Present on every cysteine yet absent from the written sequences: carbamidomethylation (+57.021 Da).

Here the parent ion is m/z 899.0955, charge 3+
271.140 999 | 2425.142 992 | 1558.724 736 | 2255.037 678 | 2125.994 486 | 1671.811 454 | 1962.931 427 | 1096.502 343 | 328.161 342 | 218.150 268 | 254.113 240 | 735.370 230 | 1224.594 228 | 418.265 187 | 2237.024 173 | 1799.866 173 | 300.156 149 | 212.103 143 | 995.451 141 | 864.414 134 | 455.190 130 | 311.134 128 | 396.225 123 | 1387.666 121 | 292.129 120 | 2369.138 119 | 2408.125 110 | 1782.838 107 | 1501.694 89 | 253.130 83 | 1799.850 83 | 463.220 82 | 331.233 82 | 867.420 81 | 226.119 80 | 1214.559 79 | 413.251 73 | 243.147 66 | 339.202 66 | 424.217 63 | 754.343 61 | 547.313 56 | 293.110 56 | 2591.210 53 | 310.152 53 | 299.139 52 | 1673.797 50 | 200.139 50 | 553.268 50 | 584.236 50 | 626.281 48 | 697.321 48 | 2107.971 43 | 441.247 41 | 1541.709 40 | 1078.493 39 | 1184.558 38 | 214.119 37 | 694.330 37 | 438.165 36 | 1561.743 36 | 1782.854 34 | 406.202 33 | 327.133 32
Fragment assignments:
m/z 218.150: y2
m/z 331.233: y3
m/z 418.265: y4
m/z 547.313: y5
m/z 735.370: y7
m/z 864.414: y8
m/z 995.451: y9
m/z 1096.502: y10
m/z 1224.594: y11
m/z 1387.666: y12
m/z 694.330: y12 2+
m/z 1501.694: y13
m/z 1558.724: y14
m/z 1671.811: y15
m/z 1799.866: y16
m/z 1962.931: y17
m/z 2125.994: y18
m/z 2255.037: y19
m/z 1184.558: y20 2+
m/z 2425.142: y21
m/z 271.140: b3
m/z 328.161: b4
m/z 441.247: b5
m/z 200.139: y2-H2O
m/z 1078.493: y10-H2O
m/z 1541.709: y14-NH3
m/z 1782.838: y16-NH3
m/z 2107.971: y18-H2O
m/z 2237.024: y19-H2O
m/z 2408.125: y21-NH3
m/z 253.130: b3-H2O
m/z 254.113: b3-NH3
m/z 310.152: b4-H2O
m/z 311.134: b4-NH3
m/z 424.217: b5-NH3
m/z 553.268: b6-NH3
m/z 243.147: a3
m/z 413.251: a5
m/z 214.119: int. GVG
m/z 292.129: int. YQ
m/z 293.110: int. EY
m/z 299.139: int. YY-CO
m/z 300.156: int. GIE
m/z 327.133: int. YY
m/z 455.190: int. YYQ
m/z 463.220: int. GIEY
m/z 584.236: int. EYYQ
Best match: NGVGIEYYQLGNYKTMEGMESIAK - 99%
Mods: none
Formula: C118H183N29O39S2
Precursor mass error: -0.8 ppm
Share of listed intensity explained: 89%
Bond coverage: 19 of 23
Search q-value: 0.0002
Organism: Nitrososphaera viennensis
Observed mass: 2694.265 Da
Residues whose order the peaks leave open: N1-V3, G18-M19, A23-K24

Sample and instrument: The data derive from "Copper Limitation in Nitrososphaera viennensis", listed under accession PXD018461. Species of origin: Nitrososphaera viennensis EN76. The sample: strain: EN76; material: cells; treatment: copper limitation (TETA chelator); time: 13 days; extract: TRIzol protein extract. The protein sample was treated with trypsin for digestion. The instrument was Q Exactive Plus. Peaks come from MaxQuant's processed lists, in which most multiply charged fragments are given as 1+.